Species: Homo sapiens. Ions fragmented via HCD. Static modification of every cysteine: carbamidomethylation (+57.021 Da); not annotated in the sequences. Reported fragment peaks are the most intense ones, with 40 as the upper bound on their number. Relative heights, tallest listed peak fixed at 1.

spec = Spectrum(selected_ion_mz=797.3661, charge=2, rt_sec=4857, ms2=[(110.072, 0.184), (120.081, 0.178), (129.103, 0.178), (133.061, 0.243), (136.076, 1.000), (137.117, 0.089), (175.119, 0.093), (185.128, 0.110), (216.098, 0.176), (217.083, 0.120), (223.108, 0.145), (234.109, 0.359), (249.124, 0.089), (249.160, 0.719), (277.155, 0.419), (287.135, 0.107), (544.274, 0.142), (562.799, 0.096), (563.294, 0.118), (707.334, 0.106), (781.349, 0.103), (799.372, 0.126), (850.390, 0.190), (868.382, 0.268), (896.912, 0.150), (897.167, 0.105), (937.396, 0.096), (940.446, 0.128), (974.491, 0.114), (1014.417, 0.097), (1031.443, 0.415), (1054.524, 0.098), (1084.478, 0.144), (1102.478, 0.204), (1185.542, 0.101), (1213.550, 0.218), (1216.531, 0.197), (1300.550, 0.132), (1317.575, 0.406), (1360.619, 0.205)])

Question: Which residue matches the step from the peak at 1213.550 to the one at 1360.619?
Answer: The observed gap, 147.069, agrees with the residue mass of phenylalanine (F), 147.068.

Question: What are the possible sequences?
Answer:
1) YLTNAYSRDEFTN, firm

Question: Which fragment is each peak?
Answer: 120.081 (Imm-F) | 133.061 (y1) | 136.076 (Imm-Y) | 216.098 (y2-H2O) | 217.083 (y2-NH3) | 234.109 (y2) | 249.124 (FT internal) | 249.160 (a2) | 277.155 (b2) | 287.135 (TNA internal) | 781.349 (y6) | 868.382 (y7) | 1014.417 (y8-NH3) | 1031.443 (y8) | 1084.478 (y9-H2O) | 1102.478 (y9) | 1213.550 (b10) | 1216.531 (y10) | 1300.550 (y11-NH3) | 1317.575 (y11) | 1360.619 (b11)